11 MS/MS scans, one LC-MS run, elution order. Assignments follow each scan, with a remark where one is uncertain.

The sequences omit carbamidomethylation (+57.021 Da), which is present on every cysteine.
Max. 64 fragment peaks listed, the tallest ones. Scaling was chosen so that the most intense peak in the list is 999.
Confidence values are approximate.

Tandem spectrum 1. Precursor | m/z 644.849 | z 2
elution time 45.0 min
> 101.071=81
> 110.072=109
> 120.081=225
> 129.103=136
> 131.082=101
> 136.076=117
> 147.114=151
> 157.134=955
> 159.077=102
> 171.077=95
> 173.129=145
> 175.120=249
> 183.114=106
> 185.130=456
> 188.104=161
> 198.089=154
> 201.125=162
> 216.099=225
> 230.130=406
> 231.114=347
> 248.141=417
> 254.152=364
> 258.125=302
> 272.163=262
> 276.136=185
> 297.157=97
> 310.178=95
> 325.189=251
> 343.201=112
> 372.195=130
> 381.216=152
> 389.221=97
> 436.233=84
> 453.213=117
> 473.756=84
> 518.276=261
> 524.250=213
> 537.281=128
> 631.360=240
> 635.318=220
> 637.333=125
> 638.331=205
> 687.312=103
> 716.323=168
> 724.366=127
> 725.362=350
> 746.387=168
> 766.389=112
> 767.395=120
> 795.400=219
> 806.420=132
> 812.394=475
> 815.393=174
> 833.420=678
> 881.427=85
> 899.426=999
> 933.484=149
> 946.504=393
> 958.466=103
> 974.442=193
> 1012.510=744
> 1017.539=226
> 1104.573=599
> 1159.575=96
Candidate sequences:
* ALSALSDLHAYK [confident, 99%]
Share of listed intensity explained: 39%
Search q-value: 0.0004
Measured neutral mass: 1287.683 Da
Order not shown by the fragments: A1-L2
Peak annotations:
110.072	imm. H
129.103	y1-18
136.076	imm. Y
147.114	y1
157.134	a2
185.130	b2
254.152	b3-18
272.163	b3
310.178	y2
325.189	b4-18
343.201	b4
381.216	y3
453.213	internal SDLH
473.756	y8^2+
518.276	y4
631.360	y5
746.387	y6
833.420	y7
946.504	y8
1017.539	y9
1104.573	y10
Probably co-isolated: QFLSSSTTFNR/2 at m/z 644.32, with y1 175.120, b2 276.136, b3 389.221, y3 436.233, y4 537.281, y5 638.331, y6 725.362, y7 812.394, y8 899.426, y9 1012.510, y10 1159.575

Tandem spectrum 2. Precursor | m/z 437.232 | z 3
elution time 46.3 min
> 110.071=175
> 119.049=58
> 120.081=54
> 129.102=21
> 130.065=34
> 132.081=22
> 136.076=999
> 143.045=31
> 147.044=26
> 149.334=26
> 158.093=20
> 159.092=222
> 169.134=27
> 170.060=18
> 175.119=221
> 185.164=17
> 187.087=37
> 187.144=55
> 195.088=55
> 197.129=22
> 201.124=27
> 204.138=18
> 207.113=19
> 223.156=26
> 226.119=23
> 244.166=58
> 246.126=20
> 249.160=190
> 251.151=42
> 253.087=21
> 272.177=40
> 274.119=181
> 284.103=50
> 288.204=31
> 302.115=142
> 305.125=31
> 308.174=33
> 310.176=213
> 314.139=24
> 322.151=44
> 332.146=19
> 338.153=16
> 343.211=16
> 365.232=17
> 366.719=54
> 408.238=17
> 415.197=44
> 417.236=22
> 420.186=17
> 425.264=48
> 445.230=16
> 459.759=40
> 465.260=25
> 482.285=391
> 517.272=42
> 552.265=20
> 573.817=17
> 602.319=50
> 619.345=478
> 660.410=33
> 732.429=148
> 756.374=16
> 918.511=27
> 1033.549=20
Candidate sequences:
* YLDWIHGHIR [confident, 99%]
Share of listed intensity explained: 80%
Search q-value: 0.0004
Measured neutral mass: 1308.674 Da
Order not shown by the fragments: none
Peak annotations:
110.071	imm. H
136.076	imm. Y
158.093	y1-17
159.092	imm. W
175.119	y1
195.088	internal HG
223.156	internal IH-28
249.160	a2
251.151	internal IH
274.119	internal DW-28
288.204	y2
302.115	internal DW
308.174	internal IHG
310.176	y5^2+
332.146	internal HGH
366.719	y6^2+
408.238	y3-17
415.197	internal LDW
425.264	y3
445.230	internal IHGH
459.759	y7^2+
465.260	y4-17
482.285	y4
517.272	y8^2+
573.817	y9^2+
602.319	y5-17
619.345	y5
732.429	y6
918.511	y7

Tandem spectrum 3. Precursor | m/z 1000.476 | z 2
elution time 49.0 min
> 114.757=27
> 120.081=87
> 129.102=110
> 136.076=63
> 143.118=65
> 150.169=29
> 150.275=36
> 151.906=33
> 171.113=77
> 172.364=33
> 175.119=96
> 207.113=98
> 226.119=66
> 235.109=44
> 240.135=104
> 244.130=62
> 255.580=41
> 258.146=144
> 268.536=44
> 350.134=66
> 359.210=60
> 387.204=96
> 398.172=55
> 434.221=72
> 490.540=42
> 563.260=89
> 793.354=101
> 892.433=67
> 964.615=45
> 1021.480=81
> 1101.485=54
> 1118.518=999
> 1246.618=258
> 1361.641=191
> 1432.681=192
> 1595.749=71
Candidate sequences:
* GLSFYADKPEVTEEQMR [confident, 99%]
Share of listed intensity explained: 81%
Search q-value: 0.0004
Measured neutral mass: 1998.937 Da
Order not shown by the fragments: G1-L2, P9-V11, T12-E13, Q15-M16
Peak annotations:
120.081	imm. F
136.076	imm. Y
143.118	a2
171.113	b2
175.119	y1
207.113	internal SF-28
235.109	internal SF
240.135	b3-18
244.130	internal DK
258.146	b3
350.134	internal YAD
387.204	b4-18
398.172	internal SFY
434.221	y3
563.260	y4
793.354	y6
1101.485	y9-17
1118.518	y9
1246.618	y10
1361.641	y11
1432.681	y12
1595.749	y13

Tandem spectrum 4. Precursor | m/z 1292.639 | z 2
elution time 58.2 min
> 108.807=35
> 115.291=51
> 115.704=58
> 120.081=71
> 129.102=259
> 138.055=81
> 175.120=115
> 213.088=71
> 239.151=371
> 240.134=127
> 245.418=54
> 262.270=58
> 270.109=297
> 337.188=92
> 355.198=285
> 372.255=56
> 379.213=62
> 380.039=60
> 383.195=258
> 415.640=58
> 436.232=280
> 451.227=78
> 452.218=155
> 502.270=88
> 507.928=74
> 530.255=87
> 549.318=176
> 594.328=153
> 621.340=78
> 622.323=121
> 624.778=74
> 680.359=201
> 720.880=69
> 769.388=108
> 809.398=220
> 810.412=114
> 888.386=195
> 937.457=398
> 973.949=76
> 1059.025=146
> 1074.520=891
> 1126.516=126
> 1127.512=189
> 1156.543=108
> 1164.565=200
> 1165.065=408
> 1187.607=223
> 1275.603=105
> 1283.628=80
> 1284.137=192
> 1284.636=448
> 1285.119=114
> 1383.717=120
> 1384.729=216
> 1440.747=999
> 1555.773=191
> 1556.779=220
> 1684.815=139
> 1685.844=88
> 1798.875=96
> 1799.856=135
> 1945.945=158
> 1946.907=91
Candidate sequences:
* QKPDGIFNEDGPVIHQEMIGGFR [confident, 99%]
Share of listed intensity explained: 73%
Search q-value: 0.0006
Measured neutral mass: 2583.263 Da
Order not shown by the fragments: Q1-K2, P3-I6, P12-V13, G21-F22
Peak annotations:
120.081	imm. F
175.120	y1
213.088	internal PD
239.151	b2-18
240.134	b2-17
270.109	internal PDG
337.188	b3-17
379.213	y3
383.195	internal PDGI
436.232	y4
451.227	b4-18
452.218	b4-17
549.318	y5
621.340	b6-18
622.323	b6-17
680.359	y6
720.880	y13^2+
769.388	b7-17
809.398	y7
937.457	y8
1074.520	y9
1126.516	b10-18
1127.512	b10-17
1164.565	y21^2+
1165.065	y21^2+ M+1
1187.607	y10
1283.628	parent-18^2+
1284.137	parent-17^2+
1284.636	parent-17^2+ M+1
1383.717	y12
1440.747	y13
1555.773	y14
1556.779	y14 M+1
1684.815	y15
1798.875	y16
1945.945	y17

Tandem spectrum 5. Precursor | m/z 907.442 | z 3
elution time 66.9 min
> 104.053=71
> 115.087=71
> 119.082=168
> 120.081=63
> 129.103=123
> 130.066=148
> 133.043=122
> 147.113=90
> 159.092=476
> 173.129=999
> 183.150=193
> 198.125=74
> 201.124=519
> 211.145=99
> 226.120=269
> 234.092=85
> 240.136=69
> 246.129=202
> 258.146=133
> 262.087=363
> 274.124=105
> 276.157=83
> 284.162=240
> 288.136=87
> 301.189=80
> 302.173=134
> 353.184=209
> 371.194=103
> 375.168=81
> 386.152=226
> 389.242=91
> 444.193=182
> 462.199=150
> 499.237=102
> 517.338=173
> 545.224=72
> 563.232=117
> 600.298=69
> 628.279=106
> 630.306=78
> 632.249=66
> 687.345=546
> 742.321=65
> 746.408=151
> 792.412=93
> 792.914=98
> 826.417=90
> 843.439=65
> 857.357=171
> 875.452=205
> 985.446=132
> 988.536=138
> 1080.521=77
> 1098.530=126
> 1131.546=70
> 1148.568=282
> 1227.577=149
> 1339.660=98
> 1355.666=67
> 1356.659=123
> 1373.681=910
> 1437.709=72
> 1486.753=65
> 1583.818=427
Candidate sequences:
* SITCISGMWTPLPQCIENDKLEK [confident, 99%]
Share of listed intensity explained: 79%
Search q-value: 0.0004
Measured neutral mass: 2719.304 Da
Order not shown by the fragments: S1-I2, I5-T10, P13-Q14, N18-D19
Peak annotations:
104.053	imm. M
129.103	y1-18
133.043	imm. C(cam)
147.113	y1
159.092	imm. W
173.129	a2
183.150	internal PL-28
198.125	internal PQ-28
201.124	b2
211.145	internal PL
226.120	internal PQ
234.092	internal TC-28
246.129	internal CI-28
258.146	y2-18
262.087	internal TC
274.124	internal CI
276.157	y2
284.162	b3-18
288.136	internal WT
302.173	b3
386.152	internal PQC
389.242	y3
444.193	b4-18
462.199	b4
499.237	internal LPQC
517.338	y4
628.279	internal PQCIE
630.306	y10-17^2+
687.345	y11^2+
742.321	internal PQCIEN
746.408	y6
792.412	y13^2+
792.914	y13^2+ M+1
875.452	y7
988.536	y8
1131.546	y9-17
1148.568	y9
1355.666	y11-18
1356.659	y11-17
1373.681	y11
1486.753	y12
1583.818	y13

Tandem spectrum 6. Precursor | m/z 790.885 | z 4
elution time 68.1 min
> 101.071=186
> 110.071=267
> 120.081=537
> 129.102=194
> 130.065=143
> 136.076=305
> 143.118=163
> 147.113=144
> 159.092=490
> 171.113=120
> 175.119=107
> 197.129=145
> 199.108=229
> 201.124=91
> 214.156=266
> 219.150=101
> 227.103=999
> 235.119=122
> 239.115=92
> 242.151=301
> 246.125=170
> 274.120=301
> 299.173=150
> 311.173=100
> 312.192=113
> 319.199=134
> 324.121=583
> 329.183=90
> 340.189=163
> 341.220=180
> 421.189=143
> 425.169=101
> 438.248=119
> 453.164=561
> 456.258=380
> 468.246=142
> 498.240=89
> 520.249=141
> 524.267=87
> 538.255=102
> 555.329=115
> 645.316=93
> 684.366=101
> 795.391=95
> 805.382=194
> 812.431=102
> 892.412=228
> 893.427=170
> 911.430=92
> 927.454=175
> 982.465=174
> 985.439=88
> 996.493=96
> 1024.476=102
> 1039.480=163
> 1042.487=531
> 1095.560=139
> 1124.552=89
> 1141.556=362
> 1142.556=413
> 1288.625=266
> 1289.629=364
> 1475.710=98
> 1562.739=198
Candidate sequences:
* CSPHLVLSALLTDNHGATYAFSGSHYWR [possible, 60%]
Measured neutral mass: 3159.511 Da
Peak annotations:
110.071	imm. H
120.081	imm. F
136.076	imm. Y
159.092	imm. W
175.119	y1
520.249	y8^2+
524.267	y3
805.382	y6
892.412	y7
985.439	y17^2+
1039.480	y8

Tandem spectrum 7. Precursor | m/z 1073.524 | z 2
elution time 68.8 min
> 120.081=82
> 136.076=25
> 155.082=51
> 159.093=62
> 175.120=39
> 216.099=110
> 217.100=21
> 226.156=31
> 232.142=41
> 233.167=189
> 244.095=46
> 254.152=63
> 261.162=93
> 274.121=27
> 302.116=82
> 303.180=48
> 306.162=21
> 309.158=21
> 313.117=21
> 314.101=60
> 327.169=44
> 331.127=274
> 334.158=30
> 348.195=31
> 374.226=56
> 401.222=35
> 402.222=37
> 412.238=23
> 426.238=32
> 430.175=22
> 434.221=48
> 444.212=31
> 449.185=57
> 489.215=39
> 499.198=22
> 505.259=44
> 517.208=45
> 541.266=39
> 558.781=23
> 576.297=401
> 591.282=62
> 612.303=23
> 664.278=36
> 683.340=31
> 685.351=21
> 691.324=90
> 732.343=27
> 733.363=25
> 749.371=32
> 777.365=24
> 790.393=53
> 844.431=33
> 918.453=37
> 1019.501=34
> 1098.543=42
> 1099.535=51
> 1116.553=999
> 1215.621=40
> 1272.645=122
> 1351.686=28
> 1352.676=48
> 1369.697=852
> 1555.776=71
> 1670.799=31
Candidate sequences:
* FISQDWPGVPTQVDAAMAGR [confident, 99%]
Share of listed intensity explained: 89%
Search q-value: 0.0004
Measured neutral mass: 2145.033 Da
Order not shown by the fragments: F1-I2
Peak annotations:
120.081	imm. F
155.082	internal PG
159.093	imm. W
175.120	y1
216.099	internal SQ
232.142	y2
233.167	a2
244.095	internal QD
254.152	internal PGV
261.162	b2
274.121	internal AAM
302.116	internal DW
303.180	y3
309.158	internal PTQ-18
313.117	internal SQD-18
327.169	internal PTQ
331.127	internal SQD
348.195	b3
426.238	internal VPTQ
430.175	internal QDW
434.221	y4
444.212	internal ISQD
505.259	y5
517.208	internal SQDW
541.266	internal PTQVD
558.781	y11^2+
576.297	y6
591.282	b5
612.303	internal PTQVDA
685.351	y14^2+
691.324	y7
749.371	a6
777.365	b6
790.393	y8
918.453	y9
1019.501	y10
1098.543	y11-18
1099.535	y11-17
1116.553	y11
1215.621	y12
1272.645	y13
1351.686	y14-18
1352.676	y14-17
1369.697	y14
1555.776	y15
1670.799	y16

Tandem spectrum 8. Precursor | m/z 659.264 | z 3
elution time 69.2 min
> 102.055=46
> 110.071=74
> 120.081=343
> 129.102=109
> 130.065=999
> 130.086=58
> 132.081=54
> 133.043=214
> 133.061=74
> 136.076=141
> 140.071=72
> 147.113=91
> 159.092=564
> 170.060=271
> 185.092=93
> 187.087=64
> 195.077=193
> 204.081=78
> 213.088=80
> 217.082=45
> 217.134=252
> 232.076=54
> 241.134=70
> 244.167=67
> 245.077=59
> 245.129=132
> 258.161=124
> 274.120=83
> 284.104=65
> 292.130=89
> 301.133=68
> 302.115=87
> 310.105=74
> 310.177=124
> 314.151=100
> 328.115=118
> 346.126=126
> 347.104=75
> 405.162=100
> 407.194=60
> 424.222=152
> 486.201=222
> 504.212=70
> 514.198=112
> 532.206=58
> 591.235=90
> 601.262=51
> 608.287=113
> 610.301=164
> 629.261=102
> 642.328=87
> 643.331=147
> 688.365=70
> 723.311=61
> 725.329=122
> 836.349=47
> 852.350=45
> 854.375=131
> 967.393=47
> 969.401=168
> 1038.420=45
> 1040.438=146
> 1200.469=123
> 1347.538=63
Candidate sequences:
* ETDWPFCADEDWNYK [confident, 99%]
Share of listed intensity explained: 46%
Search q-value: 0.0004
Measured neutral mass: 1974.770 Da
Order not shown by the fragments: E1-D3
Peak annotations:
102.055	a1
120.081	imm. F
129.102	y1-18
130.086	y1-17
133.043	imm. C(cam)
136.076	imm. Y
147.113	y1
159.092	imm. W
213.088	b2-18
310.177	y2
328.115	b3-18
346.126	b3
347.104	internal CAD
405.162	internal PFC
407.194	y3-17
424.222	y3
504.212	a4
514.198	b4-18
532.206	b4
601.262	a5
610.301	y4
629.261	b5
725.329	y5
854.375	y6
969.401	y7
1040.438	y8
1200.469	y9
1347.538	y10

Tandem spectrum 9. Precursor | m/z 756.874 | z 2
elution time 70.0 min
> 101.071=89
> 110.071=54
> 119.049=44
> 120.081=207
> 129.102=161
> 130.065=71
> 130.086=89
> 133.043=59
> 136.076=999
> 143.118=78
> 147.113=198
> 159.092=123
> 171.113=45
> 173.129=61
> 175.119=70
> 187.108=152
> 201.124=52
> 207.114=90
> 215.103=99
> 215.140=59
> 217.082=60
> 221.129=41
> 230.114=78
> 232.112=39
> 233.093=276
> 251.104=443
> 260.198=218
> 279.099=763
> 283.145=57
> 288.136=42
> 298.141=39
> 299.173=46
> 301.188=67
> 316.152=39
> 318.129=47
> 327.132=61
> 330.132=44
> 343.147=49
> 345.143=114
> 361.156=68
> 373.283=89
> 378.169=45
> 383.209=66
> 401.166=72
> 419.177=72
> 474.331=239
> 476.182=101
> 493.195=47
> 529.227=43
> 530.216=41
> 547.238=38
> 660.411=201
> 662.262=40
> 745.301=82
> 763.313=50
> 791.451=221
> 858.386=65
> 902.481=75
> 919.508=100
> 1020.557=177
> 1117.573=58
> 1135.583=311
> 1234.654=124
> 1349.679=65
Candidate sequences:
* YDVDTQMWTILK [confident, 99%]
Share of listed intensity explained: 78%
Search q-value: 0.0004
Measured neutral mass: 1511.733 Da
Order not shown by the fragments: none
Peak annotations:
101.071	imm. Q
129.102	y1-18
130.086	y1-17
136.076	imm. Y
147.113	y1
159.092	imm. W
187.108	internal DV-28
215.103	internal DV
215.140	internal TI
217.082	internal DT
230.114	internal TQ
251.104	a2
260.198	y2
279.099	b2
288.136	internal WT
298.141	internal VDT-18
316.152	internal VDT
318.129	internal MW
327.132	internal DTQ-18
330.132	internal DVD
343.147	internal TQM-18
345.143	internal DTQ
361.156	internal TQM
373.283	y3
378.169	b3
401.166	internal MWT-18
419.177	internal MWT
474.331	y4
476.182	internal DTQM
493.195	b4
547.238	internal TQMW
660.411	y5
791.451	y6
902.481	y7-17
919.508	y7
1020.557	y8
1117.573	y9-18
1135.583	y9
1234.654	y10
1349.679	y11

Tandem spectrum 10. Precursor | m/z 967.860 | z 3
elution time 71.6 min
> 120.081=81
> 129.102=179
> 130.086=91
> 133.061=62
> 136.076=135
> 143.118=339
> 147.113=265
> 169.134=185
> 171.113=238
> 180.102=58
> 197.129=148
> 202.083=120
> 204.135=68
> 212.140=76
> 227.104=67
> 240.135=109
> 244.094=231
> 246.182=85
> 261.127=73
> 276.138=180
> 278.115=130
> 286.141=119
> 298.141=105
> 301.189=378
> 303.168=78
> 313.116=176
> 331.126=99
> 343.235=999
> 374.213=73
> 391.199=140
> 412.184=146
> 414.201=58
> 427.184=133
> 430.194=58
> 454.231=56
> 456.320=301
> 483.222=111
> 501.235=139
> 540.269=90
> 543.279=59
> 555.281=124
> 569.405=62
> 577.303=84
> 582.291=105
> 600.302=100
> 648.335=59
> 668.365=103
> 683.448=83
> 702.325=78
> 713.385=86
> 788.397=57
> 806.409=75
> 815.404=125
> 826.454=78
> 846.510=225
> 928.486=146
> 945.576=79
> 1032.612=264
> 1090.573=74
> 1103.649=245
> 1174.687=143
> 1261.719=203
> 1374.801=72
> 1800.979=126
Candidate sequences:
* AVDQSVLLM[Oxidation]KPEAELSAASVYNLLPVK [confident, 99%]
Share of listed intensity explained: 75%
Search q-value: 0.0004
Measured neutral mass: 2900.558 Da
Order not shown by the fragments: A1-V2, L8-K10, P11-E14
Peak annotations:
129.102	y1-18
130.086	y1-17
136.076	imm. Y
143.118	a2
147.113	y1
169.134	internal PV-28
171.113	b2
197.129	internal PV
227.104	internal PE
244.094	internal DQ
246.182	y2
261.127	internal LM[Oxidation]
276.138	internal M[Oxidation]K
278.115	internal YN
286.141	b3
298.141	internal PEA
313.116	internal DQS-18
331.126	internal DQS
343.235	y3
374.213	internal LLM[Oxidation]
391.199	internal YNL
414.201	b4
427.184	internal PEAE
430.194	internal VDQS
456.320	y4
483.222	b5-18
501.235	b5
540.269	internal PEAEL
569.405	y5
582.291	b6-18
600.302	b6
683.448	y6
713.385	b7
846.510	y7
945.576	y8
1032.612	y9
1103.649	y10
1174.687	y11
1261.719	y12
1374.801	y13
1800.979	y17

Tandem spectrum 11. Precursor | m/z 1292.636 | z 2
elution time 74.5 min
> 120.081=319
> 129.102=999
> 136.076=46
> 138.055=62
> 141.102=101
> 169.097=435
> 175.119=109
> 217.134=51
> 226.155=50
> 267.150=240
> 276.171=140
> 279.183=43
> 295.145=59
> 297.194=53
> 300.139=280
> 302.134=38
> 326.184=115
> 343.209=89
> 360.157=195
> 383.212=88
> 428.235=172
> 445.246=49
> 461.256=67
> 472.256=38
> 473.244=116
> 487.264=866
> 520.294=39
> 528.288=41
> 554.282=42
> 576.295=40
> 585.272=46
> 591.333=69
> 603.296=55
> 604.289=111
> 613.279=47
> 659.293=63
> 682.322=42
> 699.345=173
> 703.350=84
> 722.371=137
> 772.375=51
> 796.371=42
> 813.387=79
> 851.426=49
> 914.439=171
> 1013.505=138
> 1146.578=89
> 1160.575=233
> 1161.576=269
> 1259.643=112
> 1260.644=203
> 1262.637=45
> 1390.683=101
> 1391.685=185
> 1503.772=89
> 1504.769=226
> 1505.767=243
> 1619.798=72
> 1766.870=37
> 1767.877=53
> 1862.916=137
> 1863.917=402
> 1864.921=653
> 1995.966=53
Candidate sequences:
* FFKPAMPFDLMVFVTNPDGSPAR [confident, 99%]
Share of listed intensity explained: 48%
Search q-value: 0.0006
Measured neutral mass: 2583.257 Da
Order not shown by the fragments: K3-P4, P7-D9, P17-D18, G19-S20, P21-A22
Peak annotations:
120.081	imm. F
175.119	y1
267.150	a2
295.145	b2
297.194	internal KPA
300.139	internal PAM
326.184	y3-17
343.209	y3
360.157	internal PFD
428.235	internal KPAM
473.244	internal PFDL
487.264	y5
520.294	b4
591.333	b5
659.293	internal PAMPFD
682.322	y7-17
699.345	y7
703.350	internal PFDLMV
722.371	b6
813.387	y8
914.439	y9
1013.505	y10
1160.575	y11
1161.576	y11 M+1
1259.643	y12
1390.683	y13
1503.772	y14
1862.916	y17

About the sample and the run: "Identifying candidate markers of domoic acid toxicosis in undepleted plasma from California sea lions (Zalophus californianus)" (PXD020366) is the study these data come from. Material from Zalophus californianus was analysed. Recorded for this sample: material: plasma, undepleted. Cleaved with trypsin. Mass spectrometer used: Orbitrap Fusion Lumos.